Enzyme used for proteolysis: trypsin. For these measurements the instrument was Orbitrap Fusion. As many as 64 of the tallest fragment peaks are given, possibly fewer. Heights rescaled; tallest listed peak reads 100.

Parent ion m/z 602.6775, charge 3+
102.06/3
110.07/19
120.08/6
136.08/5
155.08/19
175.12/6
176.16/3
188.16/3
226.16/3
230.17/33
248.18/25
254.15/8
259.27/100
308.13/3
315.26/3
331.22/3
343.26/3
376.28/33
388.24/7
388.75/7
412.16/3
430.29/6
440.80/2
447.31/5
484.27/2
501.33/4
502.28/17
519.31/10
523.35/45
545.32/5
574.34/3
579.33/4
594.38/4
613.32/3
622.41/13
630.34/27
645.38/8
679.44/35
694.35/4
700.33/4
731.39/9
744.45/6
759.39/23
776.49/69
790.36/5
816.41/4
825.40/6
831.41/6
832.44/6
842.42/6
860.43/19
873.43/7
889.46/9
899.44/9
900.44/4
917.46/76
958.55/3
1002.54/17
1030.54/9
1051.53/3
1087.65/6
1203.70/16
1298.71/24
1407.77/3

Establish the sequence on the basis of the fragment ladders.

The precursor at m/z 602.6775 with charge 3+ has a neutral mass of 1805.011 Da.

The y-ion series, read from the C-terminus, with a start of 19.018 (water plus a proton):
y1 376.28: +357.26 = K(+229.16)
y2 523.35: +147.07 = F
y3 622.41: +99.06 = V
y4 679.44: +57.03 = G
y5 776.49: +97.05 = P
The gap from the last y ion to the whole peptide (MH+) is 1029.53, which corresponds to an unread stretch

We read the b series from the N-terminus, starting from a proton (1.007):
b2 388.24: +387.23 = a gap, perhaps A + S, or G + T, after taking off the terminal +229.16
b3 502.28: +114.04 = N
b4 630.34: +128.06 = Q
b5 759.39: +129.05 = E
b6 860.43: +101.04 = T
b7 917.46: +57.03 = G
b8 1030.54: +113.08 = L/I

Partial sequence: [gap 387.23]NQETGLPGVFK[+229.1629]. L is written for L/I.

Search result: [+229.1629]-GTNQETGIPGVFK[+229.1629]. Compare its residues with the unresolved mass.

387.23: [+229.1629]-GT, 387.232 by calculation
Its calculated mass is 1805.009 Da, and the precursor gives 1805.011.

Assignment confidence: high
Marked peaks:
- b7, 917.46
- y5, 776.49
- y2, 523.35
- y4, 679.44
- y1, 376.28
- cleaved tag, 230.17
- b4, 630.34
- b5, 759.39
- b6, 860.43
- int. PG, 155.08
- b3, 502.28
- a8, 1002.54
- y3, 622.41
- b7-18, 899.44
- b8, 1030.54
- a7, 889.46
- a5, 731.39
- int. PGV, 254.15
- y5(2+), 388.75
- b2, 388.24
- b6-18, 842.42
- immonium F, 120.08
- a6, 832.44
- b7-17, 900.44
- immonium E, 102.06
- b4-17, 613.32
- b3-18, 484.27